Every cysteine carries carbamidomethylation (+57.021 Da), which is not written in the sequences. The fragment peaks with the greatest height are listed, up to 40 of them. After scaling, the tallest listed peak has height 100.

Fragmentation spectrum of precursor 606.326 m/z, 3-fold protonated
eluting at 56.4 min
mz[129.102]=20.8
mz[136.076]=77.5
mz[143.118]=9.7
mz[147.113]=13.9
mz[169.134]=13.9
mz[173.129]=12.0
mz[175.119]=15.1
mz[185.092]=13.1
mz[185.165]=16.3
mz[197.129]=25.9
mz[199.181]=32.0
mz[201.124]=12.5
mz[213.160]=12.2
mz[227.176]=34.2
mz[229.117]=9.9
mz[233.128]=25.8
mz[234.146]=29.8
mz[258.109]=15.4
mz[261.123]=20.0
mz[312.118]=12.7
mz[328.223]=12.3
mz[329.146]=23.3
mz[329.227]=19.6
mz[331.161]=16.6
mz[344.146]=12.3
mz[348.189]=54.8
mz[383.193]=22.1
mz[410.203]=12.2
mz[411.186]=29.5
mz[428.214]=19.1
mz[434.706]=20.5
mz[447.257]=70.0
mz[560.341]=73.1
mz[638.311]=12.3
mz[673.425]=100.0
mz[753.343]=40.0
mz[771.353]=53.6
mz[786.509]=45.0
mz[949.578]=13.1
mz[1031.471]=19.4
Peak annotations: 147.113 = y1 +K | 234.146 = y2 +S | 348.189 = y3 +N | 447.257 = y4 +V | 560.341 = y5 +I | 673.425 = y6 +L | 786.509 = y7 +I | 949.578 = y8 +Y | 258.109 = b2 +QE | 329.146 = b3 +A | 428.214 = b4 +V | 771.353 = b7 +LDD | 1031.471 = b9 +PY | 129.102 = y1-H2O | 331.161 = y3-NH3 | 312.118 = b3-NH3 | 410.203 = b4-H2O | 411.186 = b4-NH3 | 638.311 = b6-H2O | 753.343 = b7-H2O | 185.165 = internal VL-CO | 199.181 = internal IL-CO | 201.124 = internal LD-CO | 213.160 = internal VL | 227.176 = internal IL | 229.117 = internal LD | 233.128 = internal PY-CO | 261.123 = internal PY | 344.146 = internal LDD | 136.076 = imm. Y
Putative peptide: QEAVLDDPYILIVNSK
Probability correct: 99%
Next best: none found
Modifications: none
Calculated monoisotopic mass: 1815.9618 Da
Share of listed intensity explained: 85%
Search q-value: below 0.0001
Observed mass: 1815.956 Da

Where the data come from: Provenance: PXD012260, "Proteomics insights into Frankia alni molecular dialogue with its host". Biological source: Frankia alni ACN14a. The sample: strain: ACN14a. Cleavage enzyme: trypsin. The instrument used was Q Exactive.